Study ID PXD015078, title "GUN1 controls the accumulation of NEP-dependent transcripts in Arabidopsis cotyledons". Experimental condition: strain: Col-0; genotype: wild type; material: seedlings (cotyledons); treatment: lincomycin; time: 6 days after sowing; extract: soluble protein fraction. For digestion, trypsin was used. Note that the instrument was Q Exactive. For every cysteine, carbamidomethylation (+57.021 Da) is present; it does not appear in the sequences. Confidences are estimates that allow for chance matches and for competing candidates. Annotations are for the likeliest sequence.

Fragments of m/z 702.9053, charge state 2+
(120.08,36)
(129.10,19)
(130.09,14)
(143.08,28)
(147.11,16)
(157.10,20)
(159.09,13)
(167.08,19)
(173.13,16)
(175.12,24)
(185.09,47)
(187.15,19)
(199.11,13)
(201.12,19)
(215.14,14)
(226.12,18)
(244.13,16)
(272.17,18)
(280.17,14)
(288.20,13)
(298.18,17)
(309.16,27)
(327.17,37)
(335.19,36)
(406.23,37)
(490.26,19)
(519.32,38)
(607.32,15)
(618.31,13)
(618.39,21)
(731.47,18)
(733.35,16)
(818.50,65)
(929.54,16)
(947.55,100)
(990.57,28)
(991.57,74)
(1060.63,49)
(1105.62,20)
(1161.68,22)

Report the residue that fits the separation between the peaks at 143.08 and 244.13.
Observed 101.05, residue mass 101.05, matched to threonine (T).

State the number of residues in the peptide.
14 amino acid residues.

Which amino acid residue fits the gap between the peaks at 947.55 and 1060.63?
The gap comes to 113.08. The residue that fits is leucine or isoleucine (L/I), residue mass 113.08.

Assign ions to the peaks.
ion	m/z
y1	147.11
y3	335.19
y4	406.23
y5	519.32
y6	618.39
y7	731.47
y8	818.50
y9	947.55
y10	1060.63
y11	1161.68
b2	143.08
b3	244.13
y1-18	129.10
y1-17	130.09
y9-18	929.54
b3-18	226.12
b4-18	327.17
SL-28 internal	173.13
TL-28 internal	187.15
SL internal	201.12
TL internal	215.14

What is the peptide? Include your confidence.
AATTLESLVLASTK 0.99

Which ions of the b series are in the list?
b2 and b3.

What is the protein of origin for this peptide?
Pectinesterase inhibitor 12 (PMEI12, Q9FJR5), residues 55 to 68; the same sequence is also encoded elsewhere (other genes: 2).